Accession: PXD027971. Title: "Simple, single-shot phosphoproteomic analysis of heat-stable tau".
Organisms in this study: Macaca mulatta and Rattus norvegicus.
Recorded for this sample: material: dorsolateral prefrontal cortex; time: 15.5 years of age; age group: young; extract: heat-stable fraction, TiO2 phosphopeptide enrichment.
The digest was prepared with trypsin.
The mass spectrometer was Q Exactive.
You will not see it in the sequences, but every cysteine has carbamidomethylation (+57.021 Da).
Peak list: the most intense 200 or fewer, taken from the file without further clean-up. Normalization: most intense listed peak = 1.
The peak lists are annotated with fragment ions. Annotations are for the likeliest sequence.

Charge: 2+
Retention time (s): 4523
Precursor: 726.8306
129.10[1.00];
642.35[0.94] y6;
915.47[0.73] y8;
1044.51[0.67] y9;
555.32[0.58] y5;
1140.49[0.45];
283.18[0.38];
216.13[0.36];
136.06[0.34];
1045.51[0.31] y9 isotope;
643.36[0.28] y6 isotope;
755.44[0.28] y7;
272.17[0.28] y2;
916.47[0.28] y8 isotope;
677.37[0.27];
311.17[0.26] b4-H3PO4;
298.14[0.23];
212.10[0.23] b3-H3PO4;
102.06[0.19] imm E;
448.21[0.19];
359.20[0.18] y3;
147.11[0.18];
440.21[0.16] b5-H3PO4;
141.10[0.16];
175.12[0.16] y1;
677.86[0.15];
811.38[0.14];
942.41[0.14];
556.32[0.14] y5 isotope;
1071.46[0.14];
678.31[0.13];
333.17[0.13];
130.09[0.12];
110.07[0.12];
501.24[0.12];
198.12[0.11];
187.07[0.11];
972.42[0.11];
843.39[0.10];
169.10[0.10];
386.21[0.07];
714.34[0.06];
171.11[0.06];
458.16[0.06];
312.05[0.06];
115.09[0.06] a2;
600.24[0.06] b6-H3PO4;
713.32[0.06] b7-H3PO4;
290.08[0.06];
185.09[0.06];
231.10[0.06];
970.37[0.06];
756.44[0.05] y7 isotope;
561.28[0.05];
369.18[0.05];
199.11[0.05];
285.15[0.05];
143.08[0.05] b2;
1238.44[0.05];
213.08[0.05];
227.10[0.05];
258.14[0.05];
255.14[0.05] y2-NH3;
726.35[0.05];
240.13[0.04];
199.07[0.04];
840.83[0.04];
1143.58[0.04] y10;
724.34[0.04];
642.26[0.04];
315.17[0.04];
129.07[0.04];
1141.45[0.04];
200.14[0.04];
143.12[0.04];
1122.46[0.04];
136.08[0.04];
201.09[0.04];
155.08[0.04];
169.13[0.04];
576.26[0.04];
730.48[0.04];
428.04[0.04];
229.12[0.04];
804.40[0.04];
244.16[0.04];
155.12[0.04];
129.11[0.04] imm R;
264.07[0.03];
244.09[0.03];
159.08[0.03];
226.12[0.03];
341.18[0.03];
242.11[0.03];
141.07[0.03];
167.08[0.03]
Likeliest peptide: AAS(+79.97)VECISPVSPR
Chance of being right: 0.99
Monoisotopic mass: 1451.6480 Da; Precursor mass error: -0.9 ppm; Explained intensity: 45%; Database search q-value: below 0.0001; Observed mass: 1451.647 Da